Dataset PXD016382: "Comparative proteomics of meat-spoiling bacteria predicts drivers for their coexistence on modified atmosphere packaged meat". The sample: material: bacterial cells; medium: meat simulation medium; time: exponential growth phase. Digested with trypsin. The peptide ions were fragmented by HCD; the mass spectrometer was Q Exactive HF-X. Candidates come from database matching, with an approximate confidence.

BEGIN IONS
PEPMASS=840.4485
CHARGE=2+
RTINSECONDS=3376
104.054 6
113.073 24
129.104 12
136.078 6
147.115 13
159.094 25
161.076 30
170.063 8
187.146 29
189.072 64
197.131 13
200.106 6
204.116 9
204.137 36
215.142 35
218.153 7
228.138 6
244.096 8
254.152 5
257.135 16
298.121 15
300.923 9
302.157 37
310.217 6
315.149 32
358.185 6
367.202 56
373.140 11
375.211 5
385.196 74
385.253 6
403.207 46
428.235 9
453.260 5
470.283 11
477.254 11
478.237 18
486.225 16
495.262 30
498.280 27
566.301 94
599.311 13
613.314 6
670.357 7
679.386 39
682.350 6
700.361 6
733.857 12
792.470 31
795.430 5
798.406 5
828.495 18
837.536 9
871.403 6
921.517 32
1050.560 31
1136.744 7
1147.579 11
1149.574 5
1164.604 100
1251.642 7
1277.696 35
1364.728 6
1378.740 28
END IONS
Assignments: 147.115 y_1, 204.137 y_2, 367.202 y_3, 495.262 y_4, 566.301 y_5, 679.386 y_6, 792.470 y_7, 921.517 y_8, 1050.560 y_9, 1164.604 y_10, 1277.696 y_11, 1378.740 y_12, 189.072 b_2, 302.157 b_3, 403.207 b_4, 129.104 y_1-H2O, 477.254 y_4-H2O, 478.237 y_4-NH3, 1147.579 y_10-NH3, 385.196 b_4-H2O, 498.280 b_5-H2O, 613.314 b_6-NH3, 871.403 b_8-NH3, 161.076 a_2, 375.211 a_4, 187.146 internal-LT-CO, 197.131 internal-LT-H2O, 200.106 internal-AQ, 215.142 internal-LT, 228.138 internal-IN, 244.096 internal-NE, 373.140 internal-NEE, 486.225 internal-INEE, 104.054 immonium M, 136.078 immonium Y
Call: GMLTINEELIAQYGK
Estimated confidence: 0.99
Modified residues: none
Elemental formula: C74H122N18O24S
Theoretical neutral mass: 1678.8600 Da
Matched intensity: 77%
Cleavages seen: 13 of 14
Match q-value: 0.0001
Species: Carnobacterium maltaromaticum
Neutral mass: 1678.882 Da
Stretches of unproven order: G1-M2